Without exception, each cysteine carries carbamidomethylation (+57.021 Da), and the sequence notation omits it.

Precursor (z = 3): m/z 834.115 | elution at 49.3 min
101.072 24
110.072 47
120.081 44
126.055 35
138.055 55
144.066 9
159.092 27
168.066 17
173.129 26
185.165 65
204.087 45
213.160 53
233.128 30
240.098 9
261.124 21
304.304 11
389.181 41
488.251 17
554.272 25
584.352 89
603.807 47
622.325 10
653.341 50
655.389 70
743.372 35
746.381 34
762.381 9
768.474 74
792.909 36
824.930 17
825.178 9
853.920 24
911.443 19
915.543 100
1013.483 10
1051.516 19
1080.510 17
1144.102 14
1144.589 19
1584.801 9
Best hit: VLVNLNHPPEEENVFLAPQLAR picked at isotope +1
Chance of being right: 0.75
Alternative assignments: VLVNLN(deam)HPPEEENVFLAPQLAR, 0.05; VLVN(deam)LNHPPEEENVFLAPQLAR, 0.05
Protein match: Helicase ARIP4 (RAD54L2, Q9Y4B4) | Species: Homo sapiens | Precursor neutral mass: 2499.323 Da (M+1 peak)
Fragment assignments under the best match: 915.54: y8, 584.35: y5, 768.47: y7, 655.39: y6, 185.17: a2, 213.16: b2, 110.07: immonium H, 120.08: immonium F, 792.91: b14++, 743.37: b13++, 101.07: immonium Q, 1144.10: y20++, 1584.80: b14

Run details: The sample derives from Homo sapiens. Sample conditions: strain: U2OS; material: cells; method: Q Exactive HF; fraction: F6. Enzymatic digestion was performed using trypsin. Fragmentation = HCD.